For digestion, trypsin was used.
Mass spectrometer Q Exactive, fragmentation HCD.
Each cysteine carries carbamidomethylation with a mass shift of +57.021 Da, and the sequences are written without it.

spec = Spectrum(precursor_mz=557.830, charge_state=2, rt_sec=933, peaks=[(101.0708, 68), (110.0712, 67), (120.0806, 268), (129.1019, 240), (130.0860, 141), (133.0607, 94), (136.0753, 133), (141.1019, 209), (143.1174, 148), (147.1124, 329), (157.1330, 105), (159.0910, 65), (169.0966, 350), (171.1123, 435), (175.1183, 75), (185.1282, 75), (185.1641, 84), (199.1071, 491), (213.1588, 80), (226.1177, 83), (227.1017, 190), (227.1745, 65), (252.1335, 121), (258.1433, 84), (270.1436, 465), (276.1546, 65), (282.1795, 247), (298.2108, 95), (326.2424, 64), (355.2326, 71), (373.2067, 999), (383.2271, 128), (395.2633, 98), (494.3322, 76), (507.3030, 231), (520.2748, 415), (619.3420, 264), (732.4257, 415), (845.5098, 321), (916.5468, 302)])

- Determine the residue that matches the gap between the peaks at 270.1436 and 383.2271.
  It works out to 113.0835, which fits leucine or isoleucine (L/I) (residue mass 113.0841).

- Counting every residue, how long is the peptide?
  Residue count: 10.

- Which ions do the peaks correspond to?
  y1 +K at 147.1124; y2 +E at 276.1546; y3 +P at 373.2067; y4 +F at 520.2748; y5 +V at 619.3420; y6 +L at 732.4257; y7 +L at 845.5098; y8 +A at 916.5468; y9^2+ +P at 507.3030; b2 +TP at 199.1071; b3 +A at 270.1436; b4 +L at 383.2271; y1-H2O at 129.1019; y1-NH3 at 130.0860; y2-H2O at 258.1433; b3-H2O at 252.1335; a2 at 171.1123; a4 at 355.2326; PA-CO internal at 141.1019; AL-CO internal at 157.1330; PA internal at 169.0966; AL internal at 185.1282; LV-CO internal at 185.1641; LV internal at 213.1588; PE internal at 227.1017; LL internal at 227.1745; PAL internal at 282.1795; ALL internal at 298.2108; LLV internal at 326.2424; PALL internal at 395.2633; PALLV internal at 494.3322; imm. F at 120.0806

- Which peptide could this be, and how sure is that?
  TPALLVFPEK
Match probability: 99%
Alternative assignments: none in contention

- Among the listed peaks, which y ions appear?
  y1, y2, y3, y4, y5, y6, y7, y8 and y9.

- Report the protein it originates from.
  Thioredoxin domain-containing protein (DDB_G0293378, Q54BW3, Dictyostelium discoideum), residues 328 to 337.

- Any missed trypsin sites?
  None present.